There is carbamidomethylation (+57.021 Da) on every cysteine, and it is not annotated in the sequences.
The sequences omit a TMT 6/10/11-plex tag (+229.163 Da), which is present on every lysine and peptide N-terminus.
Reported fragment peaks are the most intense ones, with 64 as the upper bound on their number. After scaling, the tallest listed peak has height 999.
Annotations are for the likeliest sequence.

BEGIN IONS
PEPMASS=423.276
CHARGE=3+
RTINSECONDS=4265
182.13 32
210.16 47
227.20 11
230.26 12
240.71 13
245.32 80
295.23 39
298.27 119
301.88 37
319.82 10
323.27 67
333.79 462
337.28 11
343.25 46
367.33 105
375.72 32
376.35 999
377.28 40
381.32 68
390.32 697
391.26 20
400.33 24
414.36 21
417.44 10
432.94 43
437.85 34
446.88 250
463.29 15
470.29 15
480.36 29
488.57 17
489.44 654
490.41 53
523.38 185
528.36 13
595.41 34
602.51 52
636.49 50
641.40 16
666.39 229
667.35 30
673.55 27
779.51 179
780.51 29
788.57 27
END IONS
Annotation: 376.35 = y1 +K | 489.44 = y2 +L | 245.32 = y2^2 | 602.51 = y3 +L | 301.88 = y3^2 | 673.55 = y4 +A | 788.57 = y5 +D | 367.33 = b1 +H | 480.36 = b2 +L | 595.41 = b3 +D | 298.27 = b3^2 | 666.39 = b4 +A | 333.79 = b4^2 | 779.51 = b5 +L | 390.32 = b5^2 | 446.88 = b6^2 +L | 381.32 = b5-H2O^2 | 437.85 = b6-H2O^2 | 377.28 = y1 isotope | 490.41 = y2 isotope | 667.35 = b4 isotope | 780.51 = b5 isotope
Rank 1: HLDALLK [0.99]
Mods: only the fixed ones; Theoretical neutral mass: 1266.8066 Da; Share of listed intensity explained: 85%; Cleavages seen: 6 of 6; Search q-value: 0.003; Protein match: Cohesin subunit SA-1 (STAG1, Q8WVM7); Protein positions: 612-618; Neutral mass: 1266.806 Da; Residues the ladder does not order: none

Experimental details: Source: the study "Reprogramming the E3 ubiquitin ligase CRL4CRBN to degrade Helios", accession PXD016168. The sample material stems from Homo sapiens. The protease used was trypsin. How were the spectra acquired? On Orbitrap Fusion Lumos, using CID. Fragment masses are of low resolution, good to about 0.5 m/z.